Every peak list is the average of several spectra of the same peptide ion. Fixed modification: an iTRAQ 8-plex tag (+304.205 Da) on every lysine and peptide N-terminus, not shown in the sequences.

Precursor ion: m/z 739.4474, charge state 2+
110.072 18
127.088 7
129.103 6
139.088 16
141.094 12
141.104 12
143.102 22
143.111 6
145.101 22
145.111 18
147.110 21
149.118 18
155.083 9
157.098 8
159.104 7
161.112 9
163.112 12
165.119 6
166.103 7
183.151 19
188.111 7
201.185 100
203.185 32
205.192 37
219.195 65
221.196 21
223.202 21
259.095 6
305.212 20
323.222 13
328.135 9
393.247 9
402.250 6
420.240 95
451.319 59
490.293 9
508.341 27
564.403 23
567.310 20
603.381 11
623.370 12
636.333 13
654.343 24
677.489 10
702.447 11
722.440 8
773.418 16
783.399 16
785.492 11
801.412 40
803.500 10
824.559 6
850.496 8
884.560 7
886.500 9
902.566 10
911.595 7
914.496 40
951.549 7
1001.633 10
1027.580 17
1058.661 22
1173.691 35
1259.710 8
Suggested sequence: DFSFIIK, 99%
Modifications: only the fixed ones | Calculated monoisotopic mass: 1476.8802 Da | Bonds covered: 6 of 6 | From protein: Aspartate aminotransferase (aspC, P00509) | Position in protein: 337-343 | Order not shown by the fragments: none
Annotation: 420.240: b1, 451.319: y1, 801.412: b4, 914.496: b5, 654.343: b3, 564.403: y2, 1058.661: y6, 305.212: whole tag, 567.310: b2, 1027.580: b6, 773.418: a4, 783.399: b4-H2O, 636.333: b3-H2O, 677.489: y3, 886.500: a5, 911.595: y5, 824.559: y4

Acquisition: Taxonomy: Escherichia coli. Fragmentation | HCD.